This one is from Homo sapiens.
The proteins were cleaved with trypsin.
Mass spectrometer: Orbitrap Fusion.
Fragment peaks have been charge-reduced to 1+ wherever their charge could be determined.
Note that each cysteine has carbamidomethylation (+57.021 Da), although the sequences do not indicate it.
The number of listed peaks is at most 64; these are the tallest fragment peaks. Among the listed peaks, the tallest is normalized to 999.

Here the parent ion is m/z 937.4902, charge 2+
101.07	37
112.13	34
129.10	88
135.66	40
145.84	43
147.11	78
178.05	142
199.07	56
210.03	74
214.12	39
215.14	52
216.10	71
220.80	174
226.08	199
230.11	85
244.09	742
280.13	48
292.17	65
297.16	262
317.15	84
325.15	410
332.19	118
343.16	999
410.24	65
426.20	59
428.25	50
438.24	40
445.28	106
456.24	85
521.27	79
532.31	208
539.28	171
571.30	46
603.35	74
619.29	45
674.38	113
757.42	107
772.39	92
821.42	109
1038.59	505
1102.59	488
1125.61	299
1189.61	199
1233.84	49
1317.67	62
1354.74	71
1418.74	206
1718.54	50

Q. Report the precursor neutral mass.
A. In daltons, 1872.966, from (m/z − 1.00728) × 2.

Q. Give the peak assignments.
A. imm. Q 101.07, y1-H2O 129.10, y1 147.11, int NV 214.12, int LT 215.14, a2 216.10, b2-H2O 226.08, int TQ 230.11, b2 244.09, int TQS 317.15, b3-H2O 325.15, y3 332.19, b3 343.16, y4-NH3 428.25, b4-H2O 438.24, y4 445.28, b4 456.24, y5 532.31, b5-H2O 539.28, y6 603.35, y7 674.38, y8-CH4SO 757.42, b7 772.39, y8 821.42, y11-CH4SO 1038.59, y11 1102.59, y12 1189.61, y13 1317.67, y14-CH4SO 1354.74, y14 1418.74

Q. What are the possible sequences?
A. ENVLTQSPAIM(ox)AASLGQK (confidence 0.99)

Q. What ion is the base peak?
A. Assignment for m/z 343.16: b3, i.e. the first 3 residues (ENV), charge 1+.

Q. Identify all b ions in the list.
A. b2, b3, b4 and b7.

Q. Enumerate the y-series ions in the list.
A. y1, y3, y4, y5, y6, y7, y8, y11, y12, y13 and y14.

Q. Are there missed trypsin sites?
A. None present.